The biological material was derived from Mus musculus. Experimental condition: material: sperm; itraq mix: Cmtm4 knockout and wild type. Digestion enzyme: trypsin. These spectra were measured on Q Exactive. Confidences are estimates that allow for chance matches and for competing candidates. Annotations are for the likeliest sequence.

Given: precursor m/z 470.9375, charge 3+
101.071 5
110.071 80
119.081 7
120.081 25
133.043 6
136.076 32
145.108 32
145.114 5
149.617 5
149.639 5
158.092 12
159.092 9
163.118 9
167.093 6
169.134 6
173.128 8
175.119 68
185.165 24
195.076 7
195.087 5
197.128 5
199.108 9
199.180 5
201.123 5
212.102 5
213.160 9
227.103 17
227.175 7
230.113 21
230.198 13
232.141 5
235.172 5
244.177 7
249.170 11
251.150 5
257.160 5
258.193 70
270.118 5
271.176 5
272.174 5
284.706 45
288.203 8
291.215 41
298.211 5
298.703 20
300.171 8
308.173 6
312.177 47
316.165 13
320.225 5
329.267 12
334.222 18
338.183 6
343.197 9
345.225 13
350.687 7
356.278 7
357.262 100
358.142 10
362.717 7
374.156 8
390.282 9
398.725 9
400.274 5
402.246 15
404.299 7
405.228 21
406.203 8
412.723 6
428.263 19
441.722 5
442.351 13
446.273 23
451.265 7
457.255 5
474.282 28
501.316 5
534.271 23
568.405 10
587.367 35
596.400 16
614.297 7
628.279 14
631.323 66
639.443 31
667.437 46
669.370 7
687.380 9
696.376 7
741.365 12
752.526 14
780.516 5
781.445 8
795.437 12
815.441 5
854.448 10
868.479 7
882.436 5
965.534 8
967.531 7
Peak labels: {"y(1)": 175.119, "y(2)": 288.203, "y(3)": 474.282, "y(4)": 587.367, "y(5)²⁺": 362.717, "y(6)": 781.445, "y(7)": 868.479, "y(8)": 965.534, "b(1)": 232.141, "b(2)": 345.225, "b(3)": 446.273, "b(6)": 687.380, "b(7)²⁺": 412.723, "y(1)-NH3": 158.092, "y(2)-NH3": 271.176, "y(3)-NH3": 457.255, "b(3)-H2O": 428.263, "b(6)-H2O": 669.370, "int GHL": 308.173, "Imm-H": 110.071, "Imm-W": 159.092, "intact tag": 145.108}
Best hit: (itraq4)-SLTPSGHLWLR (99%)
Mods: an iTRAQ 4-plex tag on the N-terminus | Calculated mass: 1409.7901 Da | Cleavages seen: 10 of 10 | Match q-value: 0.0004 | Source protein: Heat shock protein beta-9 (Hspb9, Q9DAM3) | Protein positions: 122-132 | Species: Mus musculus | Neutral mass: 1409.791 Da | Termini: one end was not made by the enzyme | Residues the ladder does not order: none